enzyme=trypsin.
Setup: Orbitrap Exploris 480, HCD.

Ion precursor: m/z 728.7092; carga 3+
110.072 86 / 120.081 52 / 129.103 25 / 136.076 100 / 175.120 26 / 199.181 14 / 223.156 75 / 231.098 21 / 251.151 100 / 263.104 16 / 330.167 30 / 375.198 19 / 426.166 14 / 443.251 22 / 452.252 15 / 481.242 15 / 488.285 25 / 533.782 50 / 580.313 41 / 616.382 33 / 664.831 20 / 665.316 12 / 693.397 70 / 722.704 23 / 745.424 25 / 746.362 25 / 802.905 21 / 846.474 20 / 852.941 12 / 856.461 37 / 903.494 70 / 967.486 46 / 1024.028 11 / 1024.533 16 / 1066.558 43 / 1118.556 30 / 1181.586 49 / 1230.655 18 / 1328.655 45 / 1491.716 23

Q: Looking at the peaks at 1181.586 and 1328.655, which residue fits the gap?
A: The gap comes to 147.069. The residue that fits is phenylalanine (F), residue mass 147.068.

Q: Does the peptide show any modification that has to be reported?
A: No, nothing to report.

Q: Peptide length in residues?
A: Residue count: 18.

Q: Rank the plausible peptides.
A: HLTEVLYFDYGTEKIAER, almost certain, 99%

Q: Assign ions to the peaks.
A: y1 175.120; y3 375.198; y4 488.285; y5 616.382; y6 745.424; y7 846.474; y8 903.494; y8 2+ 452.252; y9 1066.558; y9 2+ 533.782; y10 1181.586; y11 1328.655; y11 2+ 664.831; y12 1491.716; y12 2+ 746.362; y13 2+ 802.905; y16 2+ 967.486; y17 2+ 1024.028; b2 251.151; b4 481.242; b5 580.313; b6 693.397; b7 856.461; b9 1118.556; a2 223.156; precursor-H2O 3+ 722.704; TE internal 231.098; FD internal 263.104; TEV internal 330.167; YFD internal 426.166; LTEV internal 443.251; imm. H 110.072; imm. F 120.081; imm. Y 136.076; y17 2+ isotope 1024.533

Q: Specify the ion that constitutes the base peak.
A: The peak at m/z 251.151 comes from b2, that is, the first 2 residues (HL), charge 1+.

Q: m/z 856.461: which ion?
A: Ion b7 is the peak at m/z 856.461: the first 7 residues (HLTEVLY), charge 1+.